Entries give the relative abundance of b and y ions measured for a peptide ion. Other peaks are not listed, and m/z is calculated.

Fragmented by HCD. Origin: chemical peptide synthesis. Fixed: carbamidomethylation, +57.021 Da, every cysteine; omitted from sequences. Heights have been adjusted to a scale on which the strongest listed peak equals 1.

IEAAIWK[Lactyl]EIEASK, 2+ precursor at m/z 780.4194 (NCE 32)
147.113=0.397 (y1)
234.145=0.117 (y2)
243.134=1.000 (b2)
305.182=0.205 (y3)
314.171=0.723 (b3)
385.208=0.436 (b4)
434.225=0.180 (y4)
442.747=0.036 (b7++)
498.292=0.067 (b5)
531.777=0.132 (y8++)
547.309=0.160 (y5)
588.319=0.066 (y9++)
659.356=0.051 (y11++)
676.351=0.264 (y6)
684.372=0.103 (b6)
707.367=0.013 (b12++)
876.467=0.365 (y7)
884.488=0.077 (b7)
1013.530=0.026 (b8)
1062.547=0.561 (y8)
1126.614=0.007 (b9)
1175.631=0.283 (y9)
1246.668=0.098 (y10)
1317.705=0.205 (y11)
1326.694=0.012 (b11)
1413.726=0.010 (b12)
1446.747=0.027 (y12)

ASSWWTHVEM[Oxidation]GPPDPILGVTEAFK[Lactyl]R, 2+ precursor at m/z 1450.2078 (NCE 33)
175.119=0.244 (y1)
375.235=0.093 (y2)
522.303=0.105 (y3)
593.341=0.211 (y4)
722.383=0.050 (y5)
823.431=0.165 (y6)
979.521=0.223 (y8)
1092.605=0.147 (y9)
1302.742=1.000 (y11)
1514.821=0.071 (y13)
1611.874=0.161 (y14)
1668.896=0.087 (y15)

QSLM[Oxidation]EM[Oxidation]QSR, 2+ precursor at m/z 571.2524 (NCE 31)
175.119=0.462 (y1)
216.098=0.372 (b2)
262.151=0.379 (y2)
329.182=0.161 (b3)
390.210=0.382 (y3)
407.165=0.194 (y6++)
463.707=0.244 (y7++)
537.245=0.664 (y4)
666.288=1.000 (y5)
752.295=0.034 (b6)
813.323=0.239 (y6)
926.407=0.206 (y7)
1013.439=0.060 (y8)

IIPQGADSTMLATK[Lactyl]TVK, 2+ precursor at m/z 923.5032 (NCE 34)
147.113=0.397 (y1)
246.181=0.119 (y2)
347.229=0.312 (y3)
547.345=0.288 (y4)
648.393=0.421 (y5)
719.430=0.596 (y6)
782.404=0.236 (b8)
810.419=0.876 (y15++)
832.514=0.384 (y7)
963.554=0.257 (y8)
1064.602=0.347 (y9)
1151.634=0.547 (y10)
1266.661=0.464 (y11)
1337.698=0.182 (y12)
1394.720=1.000 (y13)
1619.831=0.229 (y15)

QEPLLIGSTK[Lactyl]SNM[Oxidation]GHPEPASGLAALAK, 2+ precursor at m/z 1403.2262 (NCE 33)
147.113=0.175 (y1)
218.150=0.218 (y2)
258.108=0.345 (b2)
402.271=0.391 (y4)
468.245=0.239 (b4)
473.308=0.312 (y5)
581.329=0.354 (b5)
898.536=0.573 (y10)
1124.631=1.000 (y12)
1261.690=0.130 (y13)